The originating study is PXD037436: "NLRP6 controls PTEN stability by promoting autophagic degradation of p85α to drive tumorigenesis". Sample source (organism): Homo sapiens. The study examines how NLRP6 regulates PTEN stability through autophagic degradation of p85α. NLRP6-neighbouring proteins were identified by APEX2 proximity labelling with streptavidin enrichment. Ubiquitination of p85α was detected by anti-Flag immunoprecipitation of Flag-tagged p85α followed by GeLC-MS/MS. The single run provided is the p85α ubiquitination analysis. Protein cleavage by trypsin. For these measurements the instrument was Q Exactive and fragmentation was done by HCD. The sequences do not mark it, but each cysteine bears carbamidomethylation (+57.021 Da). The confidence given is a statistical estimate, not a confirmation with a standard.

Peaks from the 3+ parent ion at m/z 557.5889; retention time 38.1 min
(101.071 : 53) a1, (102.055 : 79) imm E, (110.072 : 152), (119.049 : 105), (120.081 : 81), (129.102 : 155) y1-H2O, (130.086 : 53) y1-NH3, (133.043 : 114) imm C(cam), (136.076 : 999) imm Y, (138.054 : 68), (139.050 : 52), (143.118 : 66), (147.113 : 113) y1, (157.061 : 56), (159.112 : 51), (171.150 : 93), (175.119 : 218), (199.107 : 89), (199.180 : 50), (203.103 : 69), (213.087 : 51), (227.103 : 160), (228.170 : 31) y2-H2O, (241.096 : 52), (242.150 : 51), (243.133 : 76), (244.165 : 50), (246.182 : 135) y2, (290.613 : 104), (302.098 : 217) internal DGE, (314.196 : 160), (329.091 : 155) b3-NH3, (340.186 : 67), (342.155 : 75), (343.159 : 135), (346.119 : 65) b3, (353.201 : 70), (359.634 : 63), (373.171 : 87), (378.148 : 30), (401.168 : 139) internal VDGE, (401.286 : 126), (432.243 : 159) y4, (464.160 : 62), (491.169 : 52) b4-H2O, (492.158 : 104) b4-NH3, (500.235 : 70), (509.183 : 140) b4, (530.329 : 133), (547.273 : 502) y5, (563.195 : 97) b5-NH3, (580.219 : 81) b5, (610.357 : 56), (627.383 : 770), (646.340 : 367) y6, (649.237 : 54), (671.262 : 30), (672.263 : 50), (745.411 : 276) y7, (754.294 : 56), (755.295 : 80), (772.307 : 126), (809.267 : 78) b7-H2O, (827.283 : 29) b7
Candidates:
* QGCYACSVVVDGEVK (0.99)
PTMs: only the fixed ones
Chemical formula: C69H111N19O25S2
Bonds covered: 10 of 14
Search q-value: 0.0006
Source protein: Phosphatidylinositol 3-kinase regulatory subunit alpha (PIK3R1, P27986)
Location: 654-668
Order not shown by the fragments: Q1-C3, C6-S7, G12-E13